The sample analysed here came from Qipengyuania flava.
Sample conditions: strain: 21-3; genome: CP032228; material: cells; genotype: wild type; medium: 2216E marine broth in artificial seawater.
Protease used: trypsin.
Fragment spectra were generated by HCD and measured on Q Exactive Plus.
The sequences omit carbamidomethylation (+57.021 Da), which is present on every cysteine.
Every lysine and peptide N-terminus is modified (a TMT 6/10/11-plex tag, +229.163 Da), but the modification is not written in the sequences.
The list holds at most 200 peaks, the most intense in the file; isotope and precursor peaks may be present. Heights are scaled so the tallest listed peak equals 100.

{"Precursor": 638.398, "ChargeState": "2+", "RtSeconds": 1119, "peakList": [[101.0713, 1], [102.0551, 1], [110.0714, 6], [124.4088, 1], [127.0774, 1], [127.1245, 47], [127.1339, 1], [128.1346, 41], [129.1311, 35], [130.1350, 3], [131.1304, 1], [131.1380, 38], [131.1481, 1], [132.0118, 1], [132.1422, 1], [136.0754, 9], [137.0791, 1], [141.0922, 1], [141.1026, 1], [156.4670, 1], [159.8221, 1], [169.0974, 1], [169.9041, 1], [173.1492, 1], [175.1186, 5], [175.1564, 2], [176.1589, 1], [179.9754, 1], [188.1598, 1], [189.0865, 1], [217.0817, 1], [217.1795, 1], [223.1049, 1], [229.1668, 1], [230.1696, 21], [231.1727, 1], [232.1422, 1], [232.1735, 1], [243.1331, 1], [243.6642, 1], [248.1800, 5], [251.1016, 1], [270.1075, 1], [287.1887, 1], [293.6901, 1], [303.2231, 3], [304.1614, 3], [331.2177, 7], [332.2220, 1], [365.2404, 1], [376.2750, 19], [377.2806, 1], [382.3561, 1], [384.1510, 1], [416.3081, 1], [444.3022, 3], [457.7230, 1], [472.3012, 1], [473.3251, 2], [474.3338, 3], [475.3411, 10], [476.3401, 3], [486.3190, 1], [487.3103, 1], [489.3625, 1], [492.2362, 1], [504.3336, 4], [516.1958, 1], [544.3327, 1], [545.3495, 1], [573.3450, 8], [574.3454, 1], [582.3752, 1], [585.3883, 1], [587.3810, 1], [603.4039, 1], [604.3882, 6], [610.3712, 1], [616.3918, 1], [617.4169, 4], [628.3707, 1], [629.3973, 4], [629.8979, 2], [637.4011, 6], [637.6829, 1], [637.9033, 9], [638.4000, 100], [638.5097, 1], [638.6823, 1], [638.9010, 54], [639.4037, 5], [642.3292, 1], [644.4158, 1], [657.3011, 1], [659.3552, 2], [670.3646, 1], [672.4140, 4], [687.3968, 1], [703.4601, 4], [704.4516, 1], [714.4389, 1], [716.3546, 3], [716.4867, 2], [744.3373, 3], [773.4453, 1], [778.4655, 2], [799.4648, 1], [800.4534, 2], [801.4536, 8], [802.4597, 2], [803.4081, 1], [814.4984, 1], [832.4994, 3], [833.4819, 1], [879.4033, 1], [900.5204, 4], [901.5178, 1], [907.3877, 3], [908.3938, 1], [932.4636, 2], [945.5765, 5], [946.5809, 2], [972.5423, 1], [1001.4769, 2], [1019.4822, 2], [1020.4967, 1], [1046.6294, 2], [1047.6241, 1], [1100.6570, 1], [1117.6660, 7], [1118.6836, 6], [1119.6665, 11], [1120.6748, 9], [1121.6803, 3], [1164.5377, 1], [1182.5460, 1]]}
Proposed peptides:
  TLEVEVK, probability 99%
Molecular formula: C52[13C]8H104N10[15N]2O17; Theoretical neutral mass: 1274.7851 Da; Share of listed intensity explained: 73%; Cleavages seen: 6 of 6; Source protein: Small ribosomal subunit protein uS11 (rpsK, A0A222EV08); Precursor neutral mass: 1274.781 Da; Residues whose order the peaks leave open: none
Fragment ions:
* 376.28 = y1
* 475.34 = y2
* 604.39 = y3
* 703.46 = y4
* 832.50 = y5
* 945.58 = y6
* 331.22 = b1
* 444.30 = b2
* 573.35 = b3
* 672.41 = b4
* 801.45 = b5
* 900.52 = b6
* 814.50 = y5-18
* 303.22 = a1
* 416.31 = a2
* 545.35 = a3
* 644.42 = a4
* 629.40 = precursor-18^2+
* 638.40 = precursor^2+
* 102.06 = imm E
* 230.17 = whole tag
* 127.12 = reporter
* 127.13 = reporter
* 128.13 = reporter
* 129.13 = reporter
* 130.14 = reporter
* 131.13 = reporter
* 131.14 = reporter
* 131.15 = reporter
* 132.14 = reporter 13C
* 231.17 = whole tag 13C
* 332.22 = b1 13C
* 377.28 = y1 13C
* 476.34 = y2 13C
* 574.35 = b3 13C
* 629.90 = precursor-18^2+ 13C
* 638.90 = precursor^2+ 13C
* 639.40 = precursor^2+ 13C2
* 802.46 = b5 13C
* 901.52 = b6 13C
* 946.58 = y6 13C